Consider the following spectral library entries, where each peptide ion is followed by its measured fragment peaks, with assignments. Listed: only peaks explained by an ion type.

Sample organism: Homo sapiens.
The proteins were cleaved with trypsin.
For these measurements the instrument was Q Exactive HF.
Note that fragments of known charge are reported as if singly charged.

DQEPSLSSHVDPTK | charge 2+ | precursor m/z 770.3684
147.113 (0.137) [y1]
185.091 (0.046) [int(PS)]
199.108 (0.049) [int(PT)]
226.082 (0.104) [b2-H2O]
227.065 (0.224) [b2-NH3]
244.093 (0.567) [b2]
248.160 (0.048) [y2]
327.202 (0.046) [y3-H2O]
345.213 (0.453) [y3]
352.161 (0.078) [int(HVD)]
356.109 (0.120) [b3-NH3]
373.136 (0.104) [b3]
460.240 (0.125) [y4]
609.301 (0.083) [int(PSLSSH)]
696.368 (0.069) [y6]
783.404 (0.102) [y7]
870.424 (0.131) [y8]
1070.544 (0.094) [y10]
1167.600 (1.000) [y11]
ID confidence: 0.99